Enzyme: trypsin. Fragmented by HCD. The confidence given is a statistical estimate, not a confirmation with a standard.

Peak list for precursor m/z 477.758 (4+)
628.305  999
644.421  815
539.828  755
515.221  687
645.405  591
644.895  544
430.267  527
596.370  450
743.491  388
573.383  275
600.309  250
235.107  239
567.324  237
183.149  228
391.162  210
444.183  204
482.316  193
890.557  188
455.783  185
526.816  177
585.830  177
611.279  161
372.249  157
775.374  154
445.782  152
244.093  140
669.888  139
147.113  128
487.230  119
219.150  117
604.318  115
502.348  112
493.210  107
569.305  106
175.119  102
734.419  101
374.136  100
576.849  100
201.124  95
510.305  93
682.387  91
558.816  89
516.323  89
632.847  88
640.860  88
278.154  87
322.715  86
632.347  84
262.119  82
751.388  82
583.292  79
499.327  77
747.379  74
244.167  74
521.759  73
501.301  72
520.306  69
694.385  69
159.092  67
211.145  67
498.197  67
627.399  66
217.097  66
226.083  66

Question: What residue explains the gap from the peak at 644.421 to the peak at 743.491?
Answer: The interval measures 99.070 and matches valine (V), residue mass 99.068.

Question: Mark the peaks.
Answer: {"y1": 147.113, "y4": 502.348, "y5": 573.383, "y6": 644.421, "y6 2+": 322.715, "y7": 743.491, "y7 2+": 372.249, "y8": 890.557, "y8 2+": 445.782, "y9 2+": 510.305, "y10 2+": 567.324, "y11 2+": 640.860, "b3": 444.183, "b4": 515.221, "b5": 628.305, "b6": 775.374, "y6-NH3": 627.399, "y9-H2O 2+": 501.301, "y10-NH3 2+": 558.816, "y11-NH3 2+": 632.347, "b4-NH3": 498.197, "b5-NH3": 611.279, "a4": 487.230, "a5": 600.309, "a6": 747.379, "int. NE-H2O": 226.083, "int. NE": 244.093, "int. FN": 262.119, "int. FNE": 391.162, "y11-NH3 2+ M+1": 632.847}

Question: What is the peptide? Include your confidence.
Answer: [Carbamyl]-DREALFNEFVAAARKK
Match confidence: very high

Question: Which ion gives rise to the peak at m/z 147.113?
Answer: The peak at m/z 147.113 belongs to y1, i.e. the last residue (K), charge 1+.

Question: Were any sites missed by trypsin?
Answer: The chain stayed uncut after R2, R14 and K15, which makes 3.

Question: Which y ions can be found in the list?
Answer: y1, y4, y5, y6, y7, y8, y9, y10 and y11.

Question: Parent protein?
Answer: Transcription elongation regulator 1 (TCERG1, O14776), residues 768 to 783.